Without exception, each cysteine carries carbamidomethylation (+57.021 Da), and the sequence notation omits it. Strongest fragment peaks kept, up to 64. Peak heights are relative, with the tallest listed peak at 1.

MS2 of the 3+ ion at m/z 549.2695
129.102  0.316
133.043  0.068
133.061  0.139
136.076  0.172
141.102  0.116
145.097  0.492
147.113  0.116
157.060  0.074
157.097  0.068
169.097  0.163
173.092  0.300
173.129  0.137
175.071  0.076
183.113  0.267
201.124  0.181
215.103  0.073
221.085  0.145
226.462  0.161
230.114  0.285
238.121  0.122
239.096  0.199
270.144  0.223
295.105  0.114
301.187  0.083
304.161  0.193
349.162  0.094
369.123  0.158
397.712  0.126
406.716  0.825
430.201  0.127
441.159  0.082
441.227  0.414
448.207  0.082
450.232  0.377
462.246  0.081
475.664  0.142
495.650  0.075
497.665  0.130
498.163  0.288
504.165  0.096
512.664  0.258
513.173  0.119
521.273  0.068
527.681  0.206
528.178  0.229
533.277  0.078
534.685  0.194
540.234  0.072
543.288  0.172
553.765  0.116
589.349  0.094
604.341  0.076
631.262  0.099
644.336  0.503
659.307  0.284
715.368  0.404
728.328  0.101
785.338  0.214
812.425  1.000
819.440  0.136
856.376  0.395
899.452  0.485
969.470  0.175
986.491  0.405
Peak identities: 304.161 -> y2; 631.262 -> y5; 728.328 -> y6; 785.338 -> y7; 856.376 -> y8; 969.470 -> y9; 553.765 -> y10^2; 659.307 -> y12^2; 173.092 -> b2; 230.114 -> b3; 145.097 -> a2; 349.162 -> int PNH; 462.246 -> int PNHL
Rank 1: TAGVPNHLAGPPDDER
Est. probability: 0.99
Elemental formula: C69H108N22O25
Mass error: +0.7 ppm
Share of listed intensity explained: 21%
Neutral mass: 1644.787 Da
Stretches of unproven order: T1-A2, P5-N6, P12-D14, E15-R16

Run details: Sample conditions: organism: Mycobacterium smegmatis; material: cell lysate immunoprecipitate; treatment: anti-FLAG pull-down; time: 12 h growth. Digestion protease: trypsin. MS2 spectra: HCD, acquired on orbitrap.